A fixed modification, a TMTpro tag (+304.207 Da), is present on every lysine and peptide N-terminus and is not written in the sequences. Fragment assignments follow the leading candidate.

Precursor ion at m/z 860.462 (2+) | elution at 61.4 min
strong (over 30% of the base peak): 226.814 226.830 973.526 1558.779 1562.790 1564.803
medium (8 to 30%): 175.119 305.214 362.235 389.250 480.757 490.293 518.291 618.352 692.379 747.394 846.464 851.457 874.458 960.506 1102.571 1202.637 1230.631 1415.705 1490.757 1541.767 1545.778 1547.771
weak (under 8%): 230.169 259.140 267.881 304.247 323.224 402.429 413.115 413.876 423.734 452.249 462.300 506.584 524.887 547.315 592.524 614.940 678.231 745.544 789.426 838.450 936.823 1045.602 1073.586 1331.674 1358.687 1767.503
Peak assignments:
y1 175.119
y2-17 259.140
tag ion 305.214
b1 362.235
y3 389.250
a2 462.300
b2 490.293
y4 518.291
b3 547.315
b4 618.352
b5 747.394
b6 846.464
p-18(2+) 851.457
y8 874.458
b8 960.506
y9 973.526
b9 1073.586
y10 1102.571
b10 1202.637
y12 1230.631
b11 1331.674
y13 1358.687
Best candidate: GQGAEVGGLEELTR
ID confidence: very high, 99%
Modified residues: only the fixed ones
Monoisotopic mass: 1718.9124 Da
Explained intensity: 35%
Bond coverage: 11 of 13
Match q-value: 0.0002
Taxon: Bdellovibrio bacteriovorus
Precursor neutral mass: 1718.909 Da
Order not fixed by the main ion series: L12-T13

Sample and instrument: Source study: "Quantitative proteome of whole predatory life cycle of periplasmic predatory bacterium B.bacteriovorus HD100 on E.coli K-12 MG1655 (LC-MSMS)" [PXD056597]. The biological source of the sample is Bdellovibrio bacteriovorus HD100. Sample conditions: strain: HD100 and K-12 MG1655; material: cell pellet; genotype: wild type; medium: Ca/HEPES buffer. Proteins were subjected to digestion with trypsin. Source instrument: Orbitrap Fusion Lumos.